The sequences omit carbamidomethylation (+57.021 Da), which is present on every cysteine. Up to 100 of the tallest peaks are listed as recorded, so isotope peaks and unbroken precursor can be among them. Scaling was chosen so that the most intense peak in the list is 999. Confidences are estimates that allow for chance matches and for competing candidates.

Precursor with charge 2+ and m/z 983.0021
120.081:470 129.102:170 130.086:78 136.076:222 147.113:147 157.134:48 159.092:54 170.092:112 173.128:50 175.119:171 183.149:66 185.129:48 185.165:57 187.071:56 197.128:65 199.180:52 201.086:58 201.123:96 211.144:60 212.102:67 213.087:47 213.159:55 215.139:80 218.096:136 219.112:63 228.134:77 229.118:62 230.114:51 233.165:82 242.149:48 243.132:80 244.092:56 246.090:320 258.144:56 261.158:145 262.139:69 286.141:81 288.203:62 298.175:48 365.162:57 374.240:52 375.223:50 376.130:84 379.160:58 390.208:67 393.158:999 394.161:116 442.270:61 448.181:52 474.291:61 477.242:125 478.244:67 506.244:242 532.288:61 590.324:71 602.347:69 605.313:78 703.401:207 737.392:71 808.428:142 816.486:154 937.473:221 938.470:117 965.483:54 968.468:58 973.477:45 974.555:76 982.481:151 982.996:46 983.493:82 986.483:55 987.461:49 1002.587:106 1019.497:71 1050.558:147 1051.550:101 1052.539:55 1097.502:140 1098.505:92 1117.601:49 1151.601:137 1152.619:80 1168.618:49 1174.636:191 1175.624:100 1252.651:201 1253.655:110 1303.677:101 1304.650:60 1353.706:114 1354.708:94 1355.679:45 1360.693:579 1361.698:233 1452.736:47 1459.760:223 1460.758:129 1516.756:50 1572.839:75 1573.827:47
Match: NMFLVGEGDSVITQVLN(deam)K
Estimated confidence: 98%
Calculated mass: 1963.9925 Da
Bonds covered: 15 of 17
Protein: PC4 and SFRS1-interacting protein (PSIP1, O75475)
Residues: 425-442
Neutral mass: 1963.990 Da
Order not fixed by the main ion series: N1-M2, S10-V11
Labelled peaks:
120.081  imm(F)
129.102  y1-18
130.086  y1-17
147.113  y1
185.165  int(LV-28)
187.071  int(GE)
197.128  int(IT-18)
201.123  int(LN(deam)-28)
212.102  int(TQ-18)
213.159  int(LV)
215.139  int(IT)
218.096  a2
228.134  int(QV)
229.118  int(LN(deam))
230.114  int(TQ)
233.165  int(FL-28)
244.092  int(GEG)
246.090  b2
261.158  int(FL)
262.139  y2
286.141  int(VGE)
365.162  a3
375.223  y3
376.130  b3-17
393.158  b3
394.161  b3 M+1
474.291  y4
478.244  a4
506.244  b4
602.347  y5
605.313  b5
703.401  y6
816.486  y7
982.996  parent^2
983.493  parent^2 M+1
1002.587  y9
1117.601  y10
1174.636  y11
1303.677  y12
1360.693  y13
1361.698  y13 M+1
1459.760  y14
1460.758  y14 M+1
1572.839  y15

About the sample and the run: Taxonomy: Homo sapiens. Experimental condition: run type: fraction series; strain: HEK293; material: cells; dose: 250 µg peptide; fraction: 02. Proteolytic enzyme: trypsin. Ions fragmented via HCD.